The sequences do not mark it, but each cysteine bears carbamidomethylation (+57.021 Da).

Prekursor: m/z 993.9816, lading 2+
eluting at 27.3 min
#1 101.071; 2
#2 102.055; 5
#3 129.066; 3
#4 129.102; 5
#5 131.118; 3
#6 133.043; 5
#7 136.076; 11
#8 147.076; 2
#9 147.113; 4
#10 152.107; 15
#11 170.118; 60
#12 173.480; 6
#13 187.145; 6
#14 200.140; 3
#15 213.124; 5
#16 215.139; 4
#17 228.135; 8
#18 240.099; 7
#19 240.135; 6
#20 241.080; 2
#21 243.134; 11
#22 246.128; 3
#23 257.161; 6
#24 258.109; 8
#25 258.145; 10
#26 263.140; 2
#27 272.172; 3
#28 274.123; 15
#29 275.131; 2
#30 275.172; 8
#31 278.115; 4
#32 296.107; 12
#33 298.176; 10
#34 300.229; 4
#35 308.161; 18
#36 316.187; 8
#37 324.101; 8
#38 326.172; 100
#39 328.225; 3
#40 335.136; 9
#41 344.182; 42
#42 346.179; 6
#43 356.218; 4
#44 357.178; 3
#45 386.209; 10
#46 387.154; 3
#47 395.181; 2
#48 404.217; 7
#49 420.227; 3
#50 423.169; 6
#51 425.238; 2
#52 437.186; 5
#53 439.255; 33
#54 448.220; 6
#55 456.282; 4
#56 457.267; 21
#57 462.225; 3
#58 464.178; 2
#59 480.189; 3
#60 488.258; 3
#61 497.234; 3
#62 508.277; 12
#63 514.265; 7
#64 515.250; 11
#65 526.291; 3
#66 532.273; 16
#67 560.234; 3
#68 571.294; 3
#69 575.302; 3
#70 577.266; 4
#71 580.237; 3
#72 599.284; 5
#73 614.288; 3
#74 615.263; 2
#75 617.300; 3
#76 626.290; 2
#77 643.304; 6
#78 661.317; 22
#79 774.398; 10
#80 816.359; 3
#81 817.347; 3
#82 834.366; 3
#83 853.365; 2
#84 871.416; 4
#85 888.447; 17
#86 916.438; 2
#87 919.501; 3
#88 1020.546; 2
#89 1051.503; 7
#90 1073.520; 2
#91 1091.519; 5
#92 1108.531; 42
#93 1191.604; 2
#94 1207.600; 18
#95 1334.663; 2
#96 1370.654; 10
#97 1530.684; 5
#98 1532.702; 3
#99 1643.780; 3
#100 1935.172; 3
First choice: EK[+86.0368]LCYVGYNIEQEQK (confidence 0.90)
Modified residues: hydroxyisobutyrylation on K2
Molecular formula: C87H135N21O30S
Backbone bonds with an ion: 13 of 14
Stretches of unproven order: E1-K2
Peak identities: [(147.11, "y1"), (275.17, "y2"), (404.22, "y3"), (532.27, "y4"), (661.32, "y5"), (774.40, "y6"), (888.45, "y7"), (1051.50, "y8"), (1108.53, "y9"), (1207.60, "y10"), (1370.65, "y11"), (1530.68, "y12"), (1643.78, "y13"), (344.18, "b2"), (457.27, "b3"), (617.30, "b4"), (129.10, "y1-H2O"), (257.16, "y2-H2O"), (258.15, "y2-NH3"), (386.21, "y3-H2O"), (514.27, "y4-H2O"), (515.25, "y4-NH3"), (643.30, "y5-H2O"), (871.42, "y7-NH3"), (1091.52, "y9-NH3"), (326.17, "b2-H2O"), (439.26, "b3-H2O"), (599.28, "b4-H2O"), (102.06, "a1"), (316.19, "a2"), (200.14, "internal NI-CO"), (215.14, "internal IE-CO"), (228.14, "internal NI"), (240.10, "internal EQ-H2O"), (243.13, "internal IE"), (246.13, "internal LC-CO"), (258.11, "internal EQ"), (263.14, "internal YV"), (274.12, "internal LC"), (278.12, "internal YN"), (296.11, "internal CY-CO"), (300.23, "internal K[+86.0368]L-CO"), (324.10, "internal CY"), (328.23, "internal K[+86.0368]L"), (335.14, "internal GYN"), (357.18, "internal NIE"), (387.15, "internal EQE"), (423.17, "internal CYV"), (437.19, "internal LCY"), (448.22, "internal GYNI"), (480.19, "internal CYVG"), (488.26, "internal K[+86.0368]LC"), (101.07, "immonium Q"), (133.04, "immonium C(cam)"), (136.08, "immonium Y")]

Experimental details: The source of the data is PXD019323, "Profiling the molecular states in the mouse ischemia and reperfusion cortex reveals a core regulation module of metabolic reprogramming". Material from Mus musculus was analysed. Brain tissue lysed in 8 M urea, reduced, alkylated, trypsin digested; lactylpeptides enriched with pan anti-lactyllysine antibody beads; nanoLC (EASY-nLC 1000, 15 cm C18) on Q Exactive Plus, DDA top 12. Protein cleavage by trypsin. MS/MS on Q Exactive Plus, fragmentation by HCD.